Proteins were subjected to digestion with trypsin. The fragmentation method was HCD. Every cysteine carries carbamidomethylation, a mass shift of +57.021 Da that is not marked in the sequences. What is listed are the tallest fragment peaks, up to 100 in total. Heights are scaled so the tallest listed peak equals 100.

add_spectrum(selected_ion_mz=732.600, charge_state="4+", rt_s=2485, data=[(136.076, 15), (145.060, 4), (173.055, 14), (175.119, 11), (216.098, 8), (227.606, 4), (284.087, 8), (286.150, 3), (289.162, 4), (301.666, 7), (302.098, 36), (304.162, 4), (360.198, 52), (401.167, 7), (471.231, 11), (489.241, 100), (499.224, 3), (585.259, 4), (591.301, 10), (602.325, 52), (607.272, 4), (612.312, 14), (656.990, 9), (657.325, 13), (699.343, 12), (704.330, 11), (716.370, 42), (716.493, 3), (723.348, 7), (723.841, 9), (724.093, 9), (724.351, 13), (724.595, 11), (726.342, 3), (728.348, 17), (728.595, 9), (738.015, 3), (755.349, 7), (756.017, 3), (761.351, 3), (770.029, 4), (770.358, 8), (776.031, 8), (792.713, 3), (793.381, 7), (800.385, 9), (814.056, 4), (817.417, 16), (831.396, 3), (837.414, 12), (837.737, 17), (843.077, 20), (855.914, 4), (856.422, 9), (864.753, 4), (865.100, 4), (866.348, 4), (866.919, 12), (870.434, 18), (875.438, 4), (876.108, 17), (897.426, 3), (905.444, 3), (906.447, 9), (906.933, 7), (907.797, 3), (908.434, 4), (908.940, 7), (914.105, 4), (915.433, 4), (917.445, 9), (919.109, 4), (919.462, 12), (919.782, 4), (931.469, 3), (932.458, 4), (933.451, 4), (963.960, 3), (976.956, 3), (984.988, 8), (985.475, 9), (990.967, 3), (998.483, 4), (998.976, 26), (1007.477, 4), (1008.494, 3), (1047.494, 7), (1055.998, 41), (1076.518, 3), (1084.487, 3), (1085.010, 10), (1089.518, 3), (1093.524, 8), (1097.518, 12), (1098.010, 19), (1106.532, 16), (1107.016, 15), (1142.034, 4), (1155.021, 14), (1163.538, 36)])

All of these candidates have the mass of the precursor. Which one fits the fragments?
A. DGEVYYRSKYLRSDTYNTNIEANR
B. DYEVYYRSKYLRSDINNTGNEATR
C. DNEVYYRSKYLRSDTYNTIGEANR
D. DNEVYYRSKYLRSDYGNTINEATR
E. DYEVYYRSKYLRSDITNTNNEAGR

DGEVYYRSKYLRSDTYNTNIEANR, candidate A. Count the b and y ions that match: 25 for A, 3 for B, 6 for C, 2 for D and 4 for E.

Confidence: secure
Ions assigned:
136.076: immonium Y
145.060: a2
173.055: b2
175.119: y1
216.098: internal NT
284.087: b3-H2O
289.162: y2
301.666: y5++
302.098: b3
360.198: y3
401.167: b4
471.231: y4-H2O
489.241: y4
602.325: y5
699.343: y6-NH3
704.330: b17+++
716.370: y6
728.348: prec-NH3++++
728.595: prec-NH3++++ 13C
738.015: b18+++
776.031: b19+++
800.385: y7-NH3
817.417: y7
843.077: y20+++
866.919: b14++
876.108: y21+++
906.447: y15-H2O++
906.933: y15-NH3++
908.434: b15-H2O++
908.940: b15-NH3++
915.433: y15++
917.445: b15++
919.109: y22+++
931.469: y8
998.976: b16++
1047.494: b17-NH3++
1055.998: b17++
1076.518: y9-H2O
1097.518: b18-H2O++
1098.010: b18-NH3++
1106.532: b18++
1155.021: b19-NH3++
1163.538: b19++